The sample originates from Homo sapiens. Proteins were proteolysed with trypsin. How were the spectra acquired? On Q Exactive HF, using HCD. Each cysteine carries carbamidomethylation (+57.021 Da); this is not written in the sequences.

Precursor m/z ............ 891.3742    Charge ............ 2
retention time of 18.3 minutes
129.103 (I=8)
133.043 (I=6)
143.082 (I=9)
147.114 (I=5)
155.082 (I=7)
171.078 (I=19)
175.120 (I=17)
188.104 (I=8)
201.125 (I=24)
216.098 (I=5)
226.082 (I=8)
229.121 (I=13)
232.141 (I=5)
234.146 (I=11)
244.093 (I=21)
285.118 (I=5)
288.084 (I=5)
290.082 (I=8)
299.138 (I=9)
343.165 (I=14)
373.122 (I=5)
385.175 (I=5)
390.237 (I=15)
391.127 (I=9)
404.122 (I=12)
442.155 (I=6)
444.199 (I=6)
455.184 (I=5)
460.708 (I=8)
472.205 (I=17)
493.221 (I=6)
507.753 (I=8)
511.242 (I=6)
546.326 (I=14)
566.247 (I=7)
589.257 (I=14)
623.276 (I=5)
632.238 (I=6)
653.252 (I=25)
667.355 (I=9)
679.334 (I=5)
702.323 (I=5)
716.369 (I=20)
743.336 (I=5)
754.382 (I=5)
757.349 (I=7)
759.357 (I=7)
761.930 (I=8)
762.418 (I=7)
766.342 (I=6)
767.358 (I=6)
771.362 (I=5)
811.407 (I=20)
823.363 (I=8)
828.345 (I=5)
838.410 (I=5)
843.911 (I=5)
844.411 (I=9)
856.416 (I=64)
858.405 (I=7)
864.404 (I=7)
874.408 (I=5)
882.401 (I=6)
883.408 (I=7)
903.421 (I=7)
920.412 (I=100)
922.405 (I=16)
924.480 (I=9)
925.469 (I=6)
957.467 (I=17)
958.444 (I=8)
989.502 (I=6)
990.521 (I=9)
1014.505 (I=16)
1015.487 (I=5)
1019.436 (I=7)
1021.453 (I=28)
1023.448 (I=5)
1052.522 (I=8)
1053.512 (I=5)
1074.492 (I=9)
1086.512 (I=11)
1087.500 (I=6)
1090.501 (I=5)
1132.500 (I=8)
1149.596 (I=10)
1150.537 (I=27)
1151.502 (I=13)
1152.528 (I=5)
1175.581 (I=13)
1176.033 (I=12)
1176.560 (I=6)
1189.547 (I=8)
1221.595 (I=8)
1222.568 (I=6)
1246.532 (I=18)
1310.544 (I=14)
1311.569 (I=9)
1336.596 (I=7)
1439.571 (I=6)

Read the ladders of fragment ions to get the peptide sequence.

The precursor appears at m/z 891.3742 with charge 2+; its neutral mass is 1780.734 Da.

The y-ion series, read from the C-terminus, with a start of 19.018 (water plus a proton):
y1 175.120: +156.102 = R
y2 232.141: +57.021 = G
y4 493.221: +261.080 = a mass that would fit C(+57.02) + T, or M(+15.99) + N
y5 653.252: +160.031 = C(+57.02)
y6 766.342: +113.090 = L/I
y7 823.363: +57.021 = G
y8 920.412: +97.049 = P
y9 1021.453: +101.041 = T
y11 1310.544: +289.091 = a mass that would fit C(+57.02) + E
y12 1439.571: +129.027 = E
The gap from the last y ion to the whole peptide (MH+) is 342.17, which corresponds to a mass that would fit R + W

b-ion ladder, read starting at the N-terminus, from a single proton (1.007):
b2 229.121: +228.114 = a mass that would fit D + L/I, or E + V
b3 343.165: +114.044 = N
b4 472.205: +129.040 = E
b5 632.238: +160.033 = C(+57.02)

From b 632.238, y 1021.453 and the neutral mass: 129.06 = E

Partial sequence: {228.114}NECETPGLC{261.080}GR. Each L may be isoleucine.

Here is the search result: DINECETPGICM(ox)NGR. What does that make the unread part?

228.114 = DI (calculated 228.111)
261.080 = M(ox)N (calculated 261.078)
The whole peptide comes to 1780.718 Da, against 1780.734 measured.

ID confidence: 99%
Identified fragments: C(cam) immonium 133.043; y(1) 175.120; a(2) 201.125; b(2) 229.121; y(2) 232.141; b(3) 343.165; CET-H2O internal 373.122; ETPG internal 385.175; CET internal 391.127; NEC internal 404.122; b(4)-NH3 455.184; y(8)(2+) 460.708; b(4) 472.205; y(4) 493.221; y(9)(2+) 511.242; y(5)-CH4SO 589.257; b(5) 632.238; y(5) 653.252; y(7)-CH4SO 759.357; y(6) 766.342; y(7) 823.363; y(8)-CH4SO 856.416; y(8) 920.412; y(9)-CH4SO 957.467; y(9) 1021.453; y(10)-CH4SO 1086.512; y(10)-H2O 1132.500; y(11)-CH4SO 1246.532; y(11) 1310.544; y(12) 1439.571